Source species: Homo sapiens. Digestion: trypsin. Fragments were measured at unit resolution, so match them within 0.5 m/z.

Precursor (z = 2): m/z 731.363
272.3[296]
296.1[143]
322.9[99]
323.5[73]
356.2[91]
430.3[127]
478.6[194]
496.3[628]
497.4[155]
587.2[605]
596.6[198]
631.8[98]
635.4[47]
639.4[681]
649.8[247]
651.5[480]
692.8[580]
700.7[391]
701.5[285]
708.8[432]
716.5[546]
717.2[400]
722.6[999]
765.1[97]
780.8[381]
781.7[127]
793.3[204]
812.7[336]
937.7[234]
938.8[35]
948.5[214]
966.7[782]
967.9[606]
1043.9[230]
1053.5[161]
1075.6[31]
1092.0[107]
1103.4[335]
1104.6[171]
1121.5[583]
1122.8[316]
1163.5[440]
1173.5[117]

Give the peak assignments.
  272.3 y2 +PR
  496.3 y4 +HS
  793.3 y7 +APE
  1121.5 y11
  639.4 y12++ +R
  966.7 b10
  1103.4 b11 +H
  323.5 b3-H2O
  651.5 b7-H2O
  948.5 b10-H2O
  1173.5 b12-NH3
  635.4 b13-H2O++
  1075.6 a11
  722.6 prec-H2O++
  497.4 y4 isotope
  967.9 b10 isotope
  1104.6 b11 isotope

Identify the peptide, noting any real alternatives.
SPRPGSSAPEHSPR
Confidence in the match: secure, 99%

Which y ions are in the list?
y2, y4, y7, y11 and y12.